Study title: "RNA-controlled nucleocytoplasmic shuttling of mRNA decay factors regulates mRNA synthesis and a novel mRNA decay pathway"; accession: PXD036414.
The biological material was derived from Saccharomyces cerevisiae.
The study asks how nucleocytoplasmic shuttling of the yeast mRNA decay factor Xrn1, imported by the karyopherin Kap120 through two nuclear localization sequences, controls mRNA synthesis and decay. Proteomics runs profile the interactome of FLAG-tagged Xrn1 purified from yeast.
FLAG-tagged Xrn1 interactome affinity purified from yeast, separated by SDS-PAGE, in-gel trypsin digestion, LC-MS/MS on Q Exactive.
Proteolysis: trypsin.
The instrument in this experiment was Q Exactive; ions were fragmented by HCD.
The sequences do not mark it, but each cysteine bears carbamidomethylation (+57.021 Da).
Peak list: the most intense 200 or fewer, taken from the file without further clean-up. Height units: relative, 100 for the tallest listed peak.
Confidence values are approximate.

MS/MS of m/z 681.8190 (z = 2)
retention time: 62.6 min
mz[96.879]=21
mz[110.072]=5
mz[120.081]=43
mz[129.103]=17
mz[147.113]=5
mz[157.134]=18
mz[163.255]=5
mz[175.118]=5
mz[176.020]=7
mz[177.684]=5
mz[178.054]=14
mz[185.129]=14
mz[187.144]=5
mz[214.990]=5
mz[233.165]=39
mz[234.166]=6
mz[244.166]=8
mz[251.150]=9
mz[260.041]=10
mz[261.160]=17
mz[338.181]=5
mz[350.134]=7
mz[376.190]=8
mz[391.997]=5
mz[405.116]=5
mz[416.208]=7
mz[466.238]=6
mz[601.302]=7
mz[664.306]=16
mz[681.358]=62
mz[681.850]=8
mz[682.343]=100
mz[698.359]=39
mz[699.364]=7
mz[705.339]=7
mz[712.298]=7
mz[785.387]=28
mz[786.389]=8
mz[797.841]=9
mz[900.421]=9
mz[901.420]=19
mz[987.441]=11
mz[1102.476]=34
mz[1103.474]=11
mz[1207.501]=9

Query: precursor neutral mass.
The expression (m/z − 1.00728) × 2 evaluates to 1361.623 Da.

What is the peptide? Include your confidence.
FLDSDSPPQNSR [99%]

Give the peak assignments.
120.081 F immonium
698.359 y6
233.165 a2
1102.476 y10
785.387 y7
261.160 b2
987.441 b9
1103.474 y10 iso1
900.421 y8
376.190 b3
786.389 y7 iso1
699.364 y6 iso1
601.302 y5
175.118 y1

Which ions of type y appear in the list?
y1, y5, y6, y7, y8 and y10.

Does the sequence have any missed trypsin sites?
None were missed.